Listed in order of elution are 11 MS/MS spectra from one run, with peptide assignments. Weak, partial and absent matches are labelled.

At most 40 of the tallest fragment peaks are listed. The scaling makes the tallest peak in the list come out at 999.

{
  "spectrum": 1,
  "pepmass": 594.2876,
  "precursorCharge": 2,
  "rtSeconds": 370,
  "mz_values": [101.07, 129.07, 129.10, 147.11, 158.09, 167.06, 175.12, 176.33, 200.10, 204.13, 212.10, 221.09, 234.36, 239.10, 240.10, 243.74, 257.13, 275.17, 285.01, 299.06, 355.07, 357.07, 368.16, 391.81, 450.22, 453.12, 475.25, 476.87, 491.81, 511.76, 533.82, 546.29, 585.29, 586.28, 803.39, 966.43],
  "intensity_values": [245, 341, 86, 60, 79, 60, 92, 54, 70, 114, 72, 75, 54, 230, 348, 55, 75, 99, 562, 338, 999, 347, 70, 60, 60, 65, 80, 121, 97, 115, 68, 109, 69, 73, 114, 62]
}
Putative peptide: QQQEQAEAAGK, probability 0.98
Elemental formula: C47H78N16O20
Protein match: Uncharacterized protein (D9Q98_007284, A0A9D4YVG5)
Protein positions: 228-238
Order not shown by the fragments: E4-Q5, E7-A8
Peak identities:
101.07,a1
129.10,y1-H2O
147.11,y1
200.10,internal AAG
204.13,y2
240.10,b2-NH3
257.13,b2
275.17,y3
368.16,b3-NH3
475.25,y5
546.29,y6
585.29,p-H2O²⁺
803.39,y8
966.43,b9-H2O

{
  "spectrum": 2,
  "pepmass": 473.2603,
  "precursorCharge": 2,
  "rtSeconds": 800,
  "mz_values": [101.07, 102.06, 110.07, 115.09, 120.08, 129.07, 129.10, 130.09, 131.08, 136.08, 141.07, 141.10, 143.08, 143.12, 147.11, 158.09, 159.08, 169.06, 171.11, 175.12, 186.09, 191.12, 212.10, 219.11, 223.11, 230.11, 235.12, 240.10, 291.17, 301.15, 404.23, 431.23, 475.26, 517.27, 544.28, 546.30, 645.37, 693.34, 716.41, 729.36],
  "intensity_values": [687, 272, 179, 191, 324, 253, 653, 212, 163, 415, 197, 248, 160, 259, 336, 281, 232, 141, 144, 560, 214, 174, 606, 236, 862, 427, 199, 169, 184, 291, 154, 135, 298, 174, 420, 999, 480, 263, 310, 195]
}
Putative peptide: ASAAVAASAAR, probability 0.99
Elemental formula: C38H68N14O14
Protein match: Uncharacterized protein (D9Q98_006194, A0A9D4Z1B3)
Protein positions: 100-110
Order not shown by the fragments: A1-S2, S8-A10
Peak identities:
131.08,a2
141.07,b2-H2O
158.09,y1-NH3
159.08,b2
175.12,y1
212.10,b3-H2O
230.11,b3
301.15,b4
404.23,y4
475.26,y5
546.30,y6
645.37,y7
716.41,y8

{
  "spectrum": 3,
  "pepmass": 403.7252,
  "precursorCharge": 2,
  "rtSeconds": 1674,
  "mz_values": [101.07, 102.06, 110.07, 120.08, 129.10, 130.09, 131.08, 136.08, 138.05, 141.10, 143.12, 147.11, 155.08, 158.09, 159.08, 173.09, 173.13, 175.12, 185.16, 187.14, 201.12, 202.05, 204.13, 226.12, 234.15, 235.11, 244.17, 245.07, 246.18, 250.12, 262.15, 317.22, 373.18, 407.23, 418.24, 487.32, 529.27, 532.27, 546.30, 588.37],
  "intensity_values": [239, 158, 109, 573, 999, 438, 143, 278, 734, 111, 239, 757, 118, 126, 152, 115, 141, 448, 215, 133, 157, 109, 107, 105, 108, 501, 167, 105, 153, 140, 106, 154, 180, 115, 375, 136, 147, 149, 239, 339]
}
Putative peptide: AM[Oxidation]TGLGLK, probability 0.75 or anything else, probability 0.25
Peak identities:
129.10,y1-H2O
130.09,y1-NH3
147.11,y1
155.08,b2-CH4SO
244.17,y5²⁺
317.22,y3
487.32,y5
588.37,y6

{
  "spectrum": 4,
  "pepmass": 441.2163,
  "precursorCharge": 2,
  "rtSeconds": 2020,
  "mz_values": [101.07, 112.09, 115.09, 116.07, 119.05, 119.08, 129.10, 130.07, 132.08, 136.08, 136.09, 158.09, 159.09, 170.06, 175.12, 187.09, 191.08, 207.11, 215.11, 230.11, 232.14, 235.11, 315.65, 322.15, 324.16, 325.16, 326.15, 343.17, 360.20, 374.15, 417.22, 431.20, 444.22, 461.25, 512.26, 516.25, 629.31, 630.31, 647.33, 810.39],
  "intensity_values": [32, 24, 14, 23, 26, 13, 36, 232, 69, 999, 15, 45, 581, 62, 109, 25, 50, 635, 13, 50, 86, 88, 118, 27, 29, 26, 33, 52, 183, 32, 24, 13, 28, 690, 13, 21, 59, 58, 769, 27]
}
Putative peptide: AYWTQGR, probability 0.98
Elemental formula: C40H56N12O11
Protein match: Uncharacterized protein (D9Q98_010584, A0A9D4TQP5)
Protein positions: 126-132
Order not shown by the fragments: none
Peak identities:
101.07,immonium Q
112.09,immonium R-NH3
136.08,immonium Y
158.09,y1-NH3
159.09,immonium W
175.12,y1
207.11,a2
215.11,y2-NH3
230.11,internal TQ
232.14,y2
235.11,b2
315.65,y5-NH3²⁺
324.16,y5²⁺
343.17,y3-NH3
360.20,y3
444.22,y4-NH3
461.25,y4
629.31,y5-H2O
647.33,y5
810.39,y6

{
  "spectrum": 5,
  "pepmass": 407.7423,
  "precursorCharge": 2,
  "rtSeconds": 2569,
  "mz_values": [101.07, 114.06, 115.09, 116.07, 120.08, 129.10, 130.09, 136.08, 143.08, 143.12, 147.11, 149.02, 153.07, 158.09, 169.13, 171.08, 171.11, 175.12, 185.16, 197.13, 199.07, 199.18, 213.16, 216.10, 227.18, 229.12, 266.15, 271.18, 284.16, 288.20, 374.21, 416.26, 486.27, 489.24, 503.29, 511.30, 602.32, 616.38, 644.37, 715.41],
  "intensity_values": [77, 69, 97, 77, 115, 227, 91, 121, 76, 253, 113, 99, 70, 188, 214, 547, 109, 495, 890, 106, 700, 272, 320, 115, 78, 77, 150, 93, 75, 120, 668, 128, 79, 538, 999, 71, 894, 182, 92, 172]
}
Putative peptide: VLLDAAGR, probability 0.90
Elemental formula: C35H63N11O11
Order not shown by the fragments: A5-G7
Peak identities:
115.09,internal AA-CO
143.08,internal AA
158.09,y1-NH3
175.12,y1
185.16,a2
199.18,internal LL-CO
213.16,b2
227.18,internal LL
229.12,internal LD
374.21,y4
489.24,y5
602.32,y6
715.41,y7

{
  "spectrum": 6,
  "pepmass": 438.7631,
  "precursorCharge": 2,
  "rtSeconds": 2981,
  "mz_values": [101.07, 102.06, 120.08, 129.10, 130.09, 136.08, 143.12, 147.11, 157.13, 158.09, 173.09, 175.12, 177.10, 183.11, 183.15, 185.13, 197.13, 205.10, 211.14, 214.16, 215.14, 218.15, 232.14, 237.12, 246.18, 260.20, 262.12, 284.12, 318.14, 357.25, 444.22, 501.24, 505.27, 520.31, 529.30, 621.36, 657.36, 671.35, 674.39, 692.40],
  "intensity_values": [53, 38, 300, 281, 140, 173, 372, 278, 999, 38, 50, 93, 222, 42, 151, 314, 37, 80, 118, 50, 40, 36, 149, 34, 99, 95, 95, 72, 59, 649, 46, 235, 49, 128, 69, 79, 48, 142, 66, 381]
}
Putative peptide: ALATYPLK, probability 0.98
Elemental formula: C42H69N9O11
Protein match: 4-hydroxy-4-methyl-2-oxoglutarate aldolase (D9Q98_005788, A0A9D4TMR5)
Protein positions: 164-171
Order not shown by the fragments: A1-L2
Peak identities:
129.10,y1-H2O
130.09,y1-NH3
136.08,immonium Y
147.11,y1
157.13,a2
173.09,internal AT
183.15,internal PL-CO
185.13,b2
211.14,internal PL
260.20,y2
357.25,y3
520.31,y4
621.36,y5
674.39,y6-H2O
692.40,y6

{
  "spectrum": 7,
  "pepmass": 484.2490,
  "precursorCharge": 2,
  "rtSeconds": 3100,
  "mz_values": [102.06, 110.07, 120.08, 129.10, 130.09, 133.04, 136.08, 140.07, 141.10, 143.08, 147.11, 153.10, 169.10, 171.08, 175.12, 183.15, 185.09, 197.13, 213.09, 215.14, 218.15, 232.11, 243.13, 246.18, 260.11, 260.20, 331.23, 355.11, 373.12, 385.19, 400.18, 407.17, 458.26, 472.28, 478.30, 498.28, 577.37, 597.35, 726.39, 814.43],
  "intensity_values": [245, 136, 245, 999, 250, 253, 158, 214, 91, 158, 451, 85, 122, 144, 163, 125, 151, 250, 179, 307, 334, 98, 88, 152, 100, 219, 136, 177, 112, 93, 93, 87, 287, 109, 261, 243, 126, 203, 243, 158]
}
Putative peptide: ETC[Carbamidomethyl]VFLAK, probability 0.95
Elemental formula: C43H70N10O13S
Protein match: 14-3-3 domain-containing protein (D9Q98_001831, A0A9D4TVA7)
Protein positions: 7-14
Order not shown by the fragments: E1-C3
Peak identities:
102.06,a1
120.08,immonium F
129.10,y1-H2O
130.09,y1-NH3
133.04,immonium C(cam)
147.11,y1
213.09,b2-H2O
218.15,y2
331.23,y3
373.12,b3-H2O
407.17,internal C[Carbamidomethyl]VF
478.30,y4
577.37,y5

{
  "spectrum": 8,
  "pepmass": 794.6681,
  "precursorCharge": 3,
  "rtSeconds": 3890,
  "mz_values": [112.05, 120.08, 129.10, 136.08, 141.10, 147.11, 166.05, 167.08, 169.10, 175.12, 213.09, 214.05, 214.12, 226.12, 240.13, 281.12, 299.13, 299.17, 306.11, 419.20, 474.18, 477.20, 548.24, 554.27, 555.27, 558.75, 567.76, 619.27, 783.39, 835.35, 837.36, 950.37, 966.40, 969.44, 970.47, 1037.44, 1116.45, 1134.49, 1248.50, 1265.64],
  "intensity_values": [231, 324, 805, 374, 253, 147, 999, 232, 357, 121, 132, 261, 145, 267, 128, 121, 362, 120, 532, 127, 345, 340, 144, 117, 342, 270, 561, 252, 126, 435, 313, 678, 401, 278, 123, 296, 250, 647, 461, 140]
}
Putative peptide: DKDDPTYDPSNPAEEKVEGEM[Oxidation], probability 0.90
Elemental formula: C98H148N24O43S
Protein match: Uncharacterized protein (D9Q98_008552, A0A9D4TID8)
Protein positions: 51-71
Order not shown by the fragments: D1-D4, P5-Y7, P9-N11, E15-E20
Peak identities:
136.08,immonium Y
141.10,internal PA-CO
166.05,y1
169.10,internal PA
213.09,internal DP
226.12,b2-H2O
281.12,internal PSN-H2O
299.13,internal PSN
474.18,b4
477.20,internal DPTY
558.75,y10-H2O²⁺
567.76,y10²⁺
835.35,b7
837.36,y7
950.37,b8
966.40,y8
1037.44,y9
1116.45,b10-H2O
1134.49,y10
1248.50,b11

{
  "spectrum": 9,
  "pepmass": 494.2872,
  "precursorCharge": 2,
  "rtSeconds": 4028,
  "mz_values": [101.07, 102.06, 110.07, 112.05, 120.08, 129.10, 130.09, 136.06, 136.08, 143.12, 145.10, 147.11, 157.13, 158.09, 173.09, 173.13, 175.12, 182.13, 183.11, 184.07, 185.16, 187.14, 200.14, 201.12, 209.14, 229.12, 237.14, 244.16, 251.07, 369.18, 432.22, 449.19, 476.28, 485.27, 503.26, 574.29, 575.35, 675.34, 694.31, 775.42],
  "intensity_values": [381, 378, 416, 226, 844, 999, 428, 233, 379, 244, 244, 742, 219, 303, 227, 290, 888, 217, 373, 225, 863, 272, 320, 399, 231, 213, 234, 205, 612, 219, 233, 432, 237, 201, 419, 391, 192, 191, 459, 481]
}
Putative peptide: VLDAISIEK, probability 0.60 or anything else, probability 0.40
Peak identities:
102.06,immonium E
129.10,y1-H2O
130.09,y1-NH3
147.11,y1
185.16,a2
476.28,y4
775.42,y7
Likely interfering peptide: HVAAEADLTAAAADR/3 at m/z 494.58, with y1 175.12, b2 237.14, y4 432.22, y5 503.26, y6 574.29, y7 675.34, b7 694.31

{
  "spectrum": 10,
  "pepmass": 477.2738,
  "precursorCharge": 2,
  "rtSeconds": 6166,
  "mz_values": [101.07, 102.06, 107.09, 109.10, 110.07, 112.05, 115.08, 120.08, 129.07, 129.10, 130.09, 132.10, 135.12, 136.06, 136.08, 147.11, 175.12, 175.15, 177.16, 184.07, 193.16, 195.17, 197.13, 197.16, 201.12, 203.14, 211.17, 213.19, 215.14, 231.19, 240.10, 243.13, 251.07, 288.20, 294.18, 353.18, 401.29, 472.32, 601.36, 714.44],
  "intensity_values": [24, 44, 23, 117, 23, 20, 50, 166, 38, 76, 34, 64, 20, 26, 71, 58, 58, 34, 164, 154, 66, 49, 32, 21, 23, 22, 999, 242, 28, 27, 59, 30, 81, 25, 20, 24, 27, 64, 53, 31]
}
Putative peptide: [Gln->pyro-Glu]-QQLEALLR, probability 0.90
Elemental formula: C42H72N12O13
Protein match: J domain-containing protein (D9Q98_005338, A0A9D4TLW4)
Protein positions: 394-401
Order not shown by the fragments: Q1-Q2
Peak identities:
101.07,immonium Q
102.06,immonium E
175.12,y1
240.10,b2
288.20,y2
353.18,b3
401.29,y3
472.32,y4
601.36,y5
714.44,y6

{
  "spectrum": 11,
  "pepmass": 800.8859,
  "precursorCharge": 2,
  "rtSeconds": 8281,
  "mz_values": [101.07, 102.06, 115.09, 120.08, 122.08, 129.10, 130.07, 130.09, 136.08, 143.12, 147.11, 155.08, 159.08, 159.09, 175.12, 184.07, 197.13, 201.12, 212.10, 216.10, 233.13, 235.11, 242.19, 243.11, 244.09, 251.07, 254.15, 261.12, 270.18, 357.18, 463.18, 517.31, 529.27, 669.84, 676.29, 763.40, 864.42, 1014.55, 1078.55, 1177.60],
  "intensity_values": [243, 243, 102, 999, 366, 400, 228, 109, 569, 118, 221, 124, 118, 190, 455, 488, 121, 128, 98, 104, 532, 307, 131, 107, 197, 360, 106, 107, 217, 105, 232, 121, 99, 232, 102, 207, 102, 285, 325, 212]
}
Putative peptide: DFPYSDLVM[Oxidation]LASAR, probability 0.65 or anything else, probability 0.35
Peak identities:
120.08,immonium F
136.08,immonium Y
175.12,y1
235.11,a2
463.18,internal PYSD
517.31,y5
669.84,y12²⁺
763.40,y7
1014.55,y10-CH4SO
1078.55,y10

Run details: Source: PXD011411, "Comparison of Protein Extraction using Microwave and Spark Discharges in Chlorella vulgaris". The material is from Chlorella vulgaris. Sample conditions: material: whole cells; treatment: spark discharge; extract: pellet; time: directly processed. Peptides were generated by digestion with trypsin. Note that the data were acquired on Q Exactive with HCD fragmentation.